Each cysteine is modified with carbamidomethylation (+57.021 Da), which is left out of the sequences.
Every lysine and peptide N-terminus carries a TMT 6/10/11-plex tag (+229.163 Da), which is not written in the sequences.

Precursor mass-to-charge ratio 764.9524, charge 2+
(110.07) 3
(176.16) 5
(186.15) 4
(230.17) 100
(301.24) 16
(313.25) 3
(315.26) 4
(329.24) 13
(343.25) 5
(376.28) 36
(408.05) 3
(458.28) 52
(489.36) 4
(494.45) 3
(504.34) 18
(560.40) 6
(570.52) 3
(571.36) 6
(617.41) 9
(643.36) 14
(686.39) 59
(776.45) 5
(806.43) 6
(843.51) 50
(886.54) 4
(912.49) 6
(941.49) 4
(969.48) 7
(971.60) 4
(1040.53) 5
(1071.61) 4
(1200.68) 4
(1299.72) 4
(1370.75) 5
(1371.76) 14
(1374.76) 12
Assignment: VEIDPEIQK
Assignment confidence: strong
Alternatives: VELDPEIQK (very weak)
PTMs: only the fixed ones; Share of listed intensity explained: 75%; Order not fixed by the main ion series: P5-E6
What each peak is, taking the likeliest candidate:
376.28	y1
504.34	y2
617.41	y3
843.51	y5
1071.61	y7
1200.68	y8
329.24	b1
458.28	b2
571.36	b3
686.39	b4
912.49	b6
301.24	a1
230.17	cleaved tag

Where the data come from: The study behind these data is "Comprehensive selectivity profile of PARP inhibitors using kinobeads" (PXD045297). organism=Homo sapiens. Recorded for this sample: material: lysate mix of HEK293, K-562, HepG2 cells and placenta; method: kinobeads pull-down, TMT labelled. Proteins were cut into peptides with trypsin.